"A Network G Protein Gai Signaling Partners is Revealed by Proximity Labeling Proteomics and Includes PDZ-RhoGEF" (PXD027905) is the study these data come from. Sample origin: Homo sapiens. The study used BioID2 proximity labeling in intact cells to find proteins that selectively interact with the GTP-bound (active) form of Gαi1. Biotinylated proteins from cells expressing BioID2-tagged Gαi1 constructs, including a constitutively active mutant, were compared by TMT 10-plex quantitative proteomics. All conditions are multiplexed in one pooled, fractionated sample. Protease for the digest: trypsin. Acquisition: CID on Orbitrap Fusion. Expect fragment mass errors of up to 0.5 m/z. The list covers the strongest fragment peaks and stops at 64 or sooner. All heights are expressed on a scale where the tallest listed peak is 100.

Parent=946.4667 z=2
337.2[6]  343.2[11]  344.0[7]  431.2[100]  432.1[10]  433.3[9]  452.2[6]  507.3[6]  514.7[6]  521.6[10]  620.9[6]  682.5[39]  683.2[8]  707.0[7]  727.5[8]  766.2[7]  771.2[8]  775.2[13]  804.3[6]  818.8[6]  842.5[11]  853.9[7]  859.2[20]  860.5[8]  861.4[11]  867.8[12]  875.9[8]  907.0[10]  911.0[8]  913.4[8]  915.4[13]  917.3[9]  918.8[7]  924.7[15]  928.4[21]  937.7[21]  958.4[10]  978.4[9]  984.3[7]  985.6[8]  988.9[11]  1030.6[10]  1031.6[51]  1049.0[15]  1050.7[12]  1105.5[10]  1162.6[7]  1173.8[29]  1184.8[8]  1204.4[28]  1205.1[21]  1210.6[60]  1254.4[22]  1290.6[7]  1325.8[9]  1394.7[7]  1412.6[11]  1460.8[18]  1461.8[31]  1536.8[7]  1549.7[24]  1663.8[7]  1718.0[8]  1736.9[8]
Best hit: (tmt)-IHSDC(cam)AANQQVTYR (prob. 99%)
Theoretical neutral mass: 1890.9209 Da; Bond coverage: 9 of 13; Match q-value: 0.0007; Source protein: Desmoglein-1 (DSG1, Q02413); Protein positions: 73-86; Species: Homo sapiens; Precursor neutral mass: 1890.919 Da; Order not fixed by the main ion series: N8-V11, T12-Y13
Marked peaks:
b1+: 343.2
a2+: 452.2
b4+: 682.5
y12++: 707.0
b11++: 727.5
y13++: 775.2
b5+: 842.5
b6+: 913.4
precursor-H2O++: 937.7
b7+: 984.3
y9+: 1050.7
y10+: 1210.6
y11+: 1325.8
y12-H2O+: 1394.7
y12+: 1412.6
b12-H2O+: 1536.8
y13+: 1549.7
b13+: 1718.0